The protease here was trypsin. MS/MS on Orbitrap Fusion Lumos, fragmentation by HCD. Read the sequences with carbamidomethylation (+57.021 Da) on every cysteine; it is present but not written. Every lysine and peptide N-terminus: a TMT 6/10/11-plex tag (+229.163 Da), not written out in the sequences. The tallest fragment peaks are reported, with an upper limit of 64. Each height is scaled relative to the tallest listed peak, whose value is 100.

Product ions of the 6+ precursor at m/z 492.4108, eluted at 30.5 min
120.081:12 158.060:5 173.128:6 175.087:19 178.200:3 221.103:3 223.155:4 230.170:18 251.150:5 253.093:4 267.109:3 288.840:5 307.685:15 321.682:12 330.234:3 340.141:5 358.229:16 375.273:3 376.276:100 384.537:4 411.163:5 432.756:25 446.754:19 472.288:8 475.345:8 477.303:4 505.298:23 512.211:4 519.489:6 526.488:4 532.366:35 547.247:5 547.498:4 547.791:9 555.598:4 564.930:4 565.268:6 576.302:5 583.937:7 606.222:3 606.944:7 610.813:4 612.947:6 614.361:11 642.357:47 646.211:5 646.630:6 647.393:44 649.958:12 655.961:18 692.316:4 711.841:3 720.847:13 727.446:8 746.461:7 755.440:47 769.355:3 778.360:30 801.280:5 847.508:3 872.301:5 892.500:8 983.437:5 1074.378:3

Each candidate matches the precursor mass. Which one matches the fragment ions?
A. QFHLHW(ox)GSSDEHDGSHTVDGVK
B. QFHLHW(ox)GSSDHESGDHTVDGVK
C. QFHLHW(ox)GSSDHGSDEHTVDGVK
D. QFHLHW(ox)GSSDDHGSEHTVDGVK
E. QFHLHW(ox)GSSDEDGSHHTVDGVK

Chosen: D (QFHLHW(ox)GSSDDHGSEHTVDGVK).

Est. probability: 90%
Explained peaks:
mz,ion
120.08,Imm-F
223.16,int. HL-CO
230.17,intact tag
251.15,int. HL
253.09,int. DH
267.11,int. EH
321.68,b3^2+
330.23,a1
340.14,int. HW(ox)
358.23,b1
376.28,y1
384.54,b7^3+
411.16,int. HGSE
446.75,b5^2+
475.35,y2
477.30,a2
505.30,b2
532.37,y3
547.79,b6^2+
564.93,b12^3+
565.27,b12^3+ 13C
576.30,b7^2+
583.94,b13^3+
610.81,b8-H2O^2+
612.95,b14^3+
614.36,a3
642.36,b3
647.39,y4
655.96,b15^3+
711.84,b10-H2O^2+
720.85,b10^2+
727.45,a4
746.46,y5
755.44,b4
769.36,b11-H2O^2+
778.36,b11^2+
847.51,y6
892.50,b5
983.44,b15^2+